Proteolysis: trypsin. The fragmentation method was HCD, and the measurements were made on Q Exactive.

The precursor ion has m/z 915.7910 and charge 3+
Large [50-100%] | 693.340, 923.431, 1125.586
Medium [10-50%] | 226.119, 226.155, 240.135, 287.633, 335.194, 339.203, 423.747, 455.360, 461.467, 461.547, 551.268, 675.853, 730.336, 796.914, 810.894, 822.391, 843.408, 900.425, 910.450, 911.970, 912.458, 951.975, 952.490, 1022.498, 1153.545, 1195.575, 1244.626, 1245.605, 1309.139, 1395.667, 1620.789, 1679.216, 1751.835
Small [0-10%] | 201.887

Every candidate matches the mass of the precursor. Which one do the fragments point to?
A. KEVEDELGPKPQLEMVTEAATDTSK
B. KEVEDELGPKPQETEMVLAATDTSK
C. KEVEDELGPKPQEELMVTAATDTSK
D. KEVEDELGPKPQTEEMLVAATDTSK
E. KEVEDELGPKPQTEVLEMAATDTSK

(A)
Matched b and y ions: 20 for A, 14 for B, 14 for C, 14 for D and 14 for E.

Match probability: 0.99
Marked peaks: 335.194 is y3 | 551.268 is y5 | 693.340 is y7 | 822.391 is y8 | 923.431 is y9 | 1022.498 is y10 | 1153.545 is y11 | 1395.667 is y13 | 1620.789 is y15 | 810.894 is y15++ | 951.975 is y18++ | 1244.626 is y23++ | 1309.139 is y24++ | 730.336 is b6 | 843.408 is b7 | 900.425 is b8 | 1125.586 is b10 | 675.853 is b12++ | 796.914 is b14++ | 911.970 is b16++ | 240.135 is b2-H2O | 339.203 is b3-H2O | 226.119 is internal PQ | 226.155 is internal PK